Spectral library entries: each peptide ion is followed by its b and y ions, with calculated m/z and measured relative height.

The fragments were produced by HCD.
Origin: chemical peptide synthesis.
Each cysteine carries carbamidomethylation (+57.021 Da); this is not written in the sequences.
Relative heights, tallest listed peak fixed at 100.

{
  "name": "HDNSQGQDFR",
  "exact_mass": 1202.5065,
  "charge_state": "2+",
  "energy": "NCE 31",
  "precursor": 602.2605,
  "mz": [175.119, 253.093, 322.187, 367.136, 622.294, 837.385, 882.334, 951.428, 1066.455],
  "intensity": [20, 46, 100, 3, 9, 16, 47, 52, 54],
  "annotation": ["y1", "b2", "y2", "b3", "y5", "y7", "b8", "y8", "y9"]
}

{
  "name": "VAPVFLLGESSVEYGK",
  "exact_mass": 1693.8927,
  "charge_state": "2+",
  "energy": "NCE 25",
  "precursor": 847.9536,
  "mz": [147.113, 171.113, 204.134, 268.166, 367.234, 496.240, 514.302, 595.309, 627.386, 664.840, 682.341, 740.471, 762.901, 769.373, 797.492, 798.419, 898.415, 926.535, 955.437, 1013.567, 1068.521, 1181.605, 1199.667, 1328.673, 1427.742, 1524.794],
  "intensity": [3, 3, 11, 9, 5, 7, 9, 2, 18, 3, 5, 15, 100, 10, 4, 7, 12, 3, 69, 2, 32, 19, 1, 22, 3, 6],
  "annotation": ["y1", "b2", "y2", "b3", "b4", "y4", "b5", "y5", "b6", "y12++", "y6", "b7", "y14++", "y7", "b8", "y15++", "y8", "b9", "y9", "b10", "y10", "y11", "b12", "y12", "y13", "y14"]
}

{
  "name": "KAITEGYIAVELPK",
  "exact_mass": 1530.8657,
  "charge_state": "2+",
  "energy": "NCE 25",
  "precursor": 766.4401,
  "mz": [147.113, 200.139, 244.166, 313.223, 357.250, 414.271, 474.263, 486.292, 523.798, 543.314, 585.361, 588.319, 600.335, 610.332, 644.861, 656.398, 666.874, 693.387, 702.393, 763.398, 769.482, 876.483, 932.545, 947.520, 989.567, 1046.588, 1118.609, 1175.631, 1219.657, 1288.715, 1332.741, 1403.778],
  "intensity": [5, 13, 100, 25, 21, 10, 4, 11, 5, 20, 7, 4, 4, 1, 1, 14, 1, 2, 1, 11, 12, 12, 7, 10, 28, 11, 17, 26, 34, 46, 18, 16],
  "annotation": ["y1", "b2", "y2", "b3", "y3", "b4", "b9++", "y4", "b10++", "b5", "y5", "b11++", "b6", "y11++", "b12++", "y6", "y12++", "b13++", "y13++", "b7", "y7", "b8", "y8", "b9", "y9", "b10", "y10", "b11", "y11", "b12", "y12", "y13"]
}

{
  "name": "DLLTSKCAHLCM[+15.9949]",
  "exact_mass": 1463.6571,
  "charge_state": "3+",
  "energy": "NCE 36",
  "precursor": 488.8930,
  "mz": [166.053, 229.118, 326.084, 342.202, 439.168, 443.250, 468.198, 511.714, 513.755, 562.238, 570.298, 576.227, 618.780, 647.264, 650.313, 807.295, 889.445, 935.390, 1022.422, 1123.469],
  "intensity": [70, 100, 77, 8, 19, 4, 16, 37, 13, 56, 5, 15, 49, 8, 2, 19, 2, 6, 10, 3],
  "annotation": ["y1", "b2", "y2", "b3", "y3", "b4", "y7++", "y8++", "b9++", "y9++", "b10++", "y4", "y10++", "y5", "b11++", "y6", "b8", "y7", "y8", "y9"]
}

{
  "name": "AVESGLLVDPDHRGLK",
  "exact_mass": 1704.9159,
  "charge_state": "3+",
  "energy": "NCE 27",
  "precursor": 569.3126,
  "mz": [147.113, 171.113, 260.197, 300.155, 305.693, 317.218, 387.187, 411.733, 444.209, 469.246, 473.319, 518.780, 557.293, 575.322, 610.378, 631.864, 660.375, 670.377, 703.891, 768.412, 780.412, 817.947, 822.458, 937.485, 1036.553],
  "intensity": [4, 35, 1, 5, 2, 1, 4, 10, 1, 5, 1, 10, 3, 18, 6, 5, 18, 1, 44, 100, 1, 3, 14, 4, 3],
  "annotation": ["y1", "b2", "y2", "b3", "y5++", "y3", "b4", "y7++", "b5", "y8++", "y4", "y9++", "b6", "y10++", "y5", "y11++", "y12++", "b7", "y13++", "y14++", "b15++", "y15++", "y7", "y8", "y9"]
}

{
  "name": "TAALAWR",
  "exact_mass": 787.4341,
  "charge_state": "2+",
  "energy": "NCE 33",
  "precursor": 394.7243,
  "mz": [173.092, 175.119, 244.129, 273.163, 308.682, 357.213, 361.198, 432.235, 545.319, 616.357, 687.394],
  "intensity": [54, 21, 19, 2, 1, 1, 11, 39, 37, 100, 18],
  "annotation": ["b2", "y1", "b3", "y4++", "y5++", "b4", "y2", "y3", "y4", "y5", "y6"]
}